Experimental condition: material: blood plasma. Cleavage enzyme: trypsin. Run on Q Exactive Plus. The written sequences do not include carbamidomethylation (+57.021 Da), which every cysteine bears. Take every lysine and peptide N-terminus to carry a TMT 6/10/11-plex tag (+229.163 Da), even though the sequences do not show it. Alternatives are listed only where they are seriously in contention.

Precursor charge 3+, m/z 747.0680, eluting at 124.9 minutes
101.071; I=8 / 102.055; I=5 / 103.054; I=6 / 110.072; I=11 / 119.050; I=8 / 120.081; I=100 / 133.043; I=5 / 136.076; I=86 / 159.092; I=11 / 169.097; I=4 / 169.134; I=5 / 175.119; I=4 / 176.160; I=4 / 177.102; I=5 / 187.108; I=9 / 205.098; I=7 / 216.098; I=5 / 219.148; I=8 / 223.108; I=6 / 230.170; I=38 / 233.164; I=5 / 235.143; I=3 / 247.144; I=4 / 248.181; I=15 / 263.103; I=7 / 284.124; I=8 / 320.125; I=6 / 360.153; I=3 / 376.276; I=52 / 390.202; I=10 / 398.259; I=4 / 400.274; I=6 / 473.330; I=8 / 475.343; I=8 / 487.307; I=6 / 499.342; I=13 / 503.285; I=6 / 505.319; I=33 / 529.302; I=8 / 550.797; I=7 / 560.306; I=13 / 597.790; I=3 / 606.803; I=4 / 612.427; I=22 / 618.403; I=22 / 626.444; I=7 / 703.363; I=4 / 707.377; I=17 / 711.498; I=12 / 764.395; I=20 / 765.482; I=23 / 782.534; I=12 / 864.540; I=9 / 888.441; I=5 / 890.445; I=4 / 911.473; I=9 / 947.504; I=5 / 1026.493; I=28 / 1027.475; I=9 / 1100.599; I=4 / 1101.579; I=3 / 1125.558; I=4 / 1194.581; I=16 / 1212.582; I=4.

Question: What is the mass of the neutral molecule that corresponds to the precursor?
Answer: 2238.182 Da = 3 × (m/z − 1.00728).

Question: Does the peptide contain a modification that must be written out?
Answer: Negative.

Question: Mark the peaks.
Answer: 376.276 -> y1 +K; 505.319 -> y2 +E; 618.403 -> y3 +L; 864.540 -> y5 +VF; 390.202 -> b1 +C; 503.285 -> b2 +L; 560.306 -> b3 +G; 707.377 -> b4 +F; 764.395 -> b5 +G; 911.473 -> b6 +F; 1026.493 -> b7 +D; 1125.558 -> b8 +V; 1212.582 -> b9 +S; 487.307 -> y2-H2O; 1194.581 -> b9-H2O; 169.097 -> int(VS-H2O); 177.102 -> int(GF-CO); 187.108 -> int(VS); 205.098 -> int(GF); 219.148 -> int(VF-CO); 247.144 -> int(VF); 263.103 -> int(FD); 320.125 -> int(GFD); 102.055 -> imm E; 120.081 -> imm F; 133.043 -> imm C(cam); 136.076 -> imm Y; 230.170 -> cleaved tag

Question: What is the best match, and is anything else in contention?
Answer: CLGFGFDVSYVFLEK, probability 99%

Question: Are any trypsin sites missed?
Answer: Zero missed sites.

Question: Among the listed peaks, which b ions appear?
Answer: b1, b2, b3, b4, b5, b6, b7, b8 and b9.